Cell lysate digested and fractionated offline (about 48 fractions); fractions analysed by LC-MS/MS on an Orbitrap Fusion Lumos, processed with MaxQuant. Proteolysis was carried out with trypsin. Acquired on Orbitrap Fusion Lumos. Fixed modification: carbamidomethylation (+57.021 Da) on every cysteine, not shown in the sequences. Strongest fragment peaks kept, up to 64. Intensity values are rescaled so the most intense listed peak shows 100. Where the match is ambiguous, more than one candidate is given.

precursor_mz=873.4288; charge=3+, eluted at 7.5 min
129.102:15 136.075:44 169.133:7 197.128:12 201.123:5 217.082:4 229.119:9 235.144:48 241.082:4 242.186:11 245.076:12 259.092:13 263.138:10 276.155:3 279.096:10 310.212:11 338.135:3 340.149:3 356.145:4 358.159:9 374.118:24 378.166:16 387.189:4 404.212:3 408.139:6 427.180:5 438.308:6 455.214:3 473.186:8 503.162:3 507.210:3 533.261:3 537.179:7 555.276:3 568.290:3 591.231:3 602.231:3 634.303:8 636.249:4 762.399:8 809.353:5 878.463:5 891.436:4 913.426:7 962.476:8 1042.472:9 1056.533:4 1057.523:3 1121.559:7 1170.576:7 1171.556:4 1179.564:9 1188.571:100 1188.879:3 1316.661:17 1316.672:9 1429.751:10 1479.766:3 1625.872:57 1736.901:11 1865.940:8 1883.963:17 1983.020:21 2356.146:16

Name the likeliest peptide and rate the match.
1. VYDEEVEEPVLKTEAEKPEQEK - near certain, 99%

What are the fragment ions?
129.10 -> y1-H2O | 136.08 -> immonium Y | 169.13 -> internal PV-CO | 197.13 -> internal PV | 201.12 -> internal EV-CO | 217.08 -> internal DE-CO | 229.12 -> internal EV | 235.14 -> a2 | 241.08 -> internal EE-H2O | 242.19 -> internal LK | 245.08 -> internal DE | 259.09 -> internal EE | 263.14 -> b2 | 276.16 -> y2 | 279.10 -> internal YD | 310.21 -> internal PVL | 338.14 -> internal EEP-H2O | 340.15 -> internal EEV-H2O | 356.15 -> internal EEP | 358.16 -> internal EEV | 374.12 -> internal DEE | 378.17 -> b3 | 387.19 -> y3-NH3 | 404.21 -> y3 | 408.14 -> internal YDE | 438.31 -> internal PVLK | 455.21 -> internal VEEP | 473.19 -> internal DEEV | 507.21 -> b4 | 533.26 -> y4 | 537.18 -> internal YDEE | 636.25 -> b5 | 1056.53 -> y18 2+ | 1170.58 -> y10-H2O | 1171.56 -> y10-NH3 | 1188.57 -> y10 | 1316.67 -> y11 | 1429.75 -> y12 | 1625.87 -> y14 | 1736.90 -> y15-H2O | 1865.94 -> y16-H2O | 1883.96 -> y16 | 1983.02 -> y17 | 2356.15 -> y20

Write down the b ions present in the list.
b2, b3, b4 and b5.

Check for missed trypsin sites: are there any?
The enzyme failed to cut after K12, giving a count of 1.

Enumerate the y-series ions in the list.
y2, y3, y4, y10, y11, y12, y14, y16, y17, y18 and y20.

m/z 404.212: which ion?
At m/z 404.212 the ion is y3, which denotes the last 3 residues (QEK), charge 1+.